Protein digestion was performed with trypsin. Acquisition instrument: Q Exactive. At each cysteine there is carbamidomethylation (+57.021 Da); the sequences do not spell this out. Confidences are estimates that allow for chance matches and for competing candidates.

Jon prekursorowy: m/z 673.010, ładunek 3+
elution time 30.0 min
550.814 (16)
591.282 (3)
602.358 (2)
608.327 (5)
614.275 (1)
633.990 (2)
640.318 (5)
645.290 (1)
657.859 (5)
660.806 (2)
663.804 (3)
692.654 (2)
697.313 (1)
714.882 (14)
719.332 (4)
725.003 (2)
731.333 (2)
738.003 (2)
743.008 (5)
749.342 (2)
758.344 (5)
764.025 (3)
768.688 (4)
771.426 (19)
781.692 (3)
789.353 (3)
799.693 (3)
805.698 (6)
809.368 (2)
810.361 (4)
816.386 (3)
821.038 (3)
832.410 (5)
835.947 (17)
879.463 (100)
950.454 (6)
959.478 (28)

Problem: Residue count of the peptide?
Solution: 18 residues long.

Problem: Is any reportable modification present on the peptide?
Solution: No modification to report.

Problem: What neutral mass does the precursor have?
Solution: Take the m/z, subtract 1.00728, multiply what remains by 3, and you get 2016.008 Da.

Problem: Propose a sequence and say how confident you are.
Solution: VCSELNVDGLRGDIVTNR
Conf.: high
Next best: none close

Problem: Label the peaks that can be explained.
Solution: 550.814 = y10^2, 602.358 = y5, 608.327 = y11^2, 657.859 = y12^2, 714.882 = y13^2, 771.426 = y14^2, 835.947 = y15^2, 879.463 = y16^2, 959.478 = y17^2

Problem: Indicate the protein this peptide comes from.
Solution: Magnesium-chelatase subunit ChlI-1, chloroplastic (CHLI1, P16127), residues 353 to 370; number of other genes with the same peptide: 1.

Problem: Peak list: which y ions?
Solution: y5, y10, y11, y12, y13, y14, y15, y16 and y17.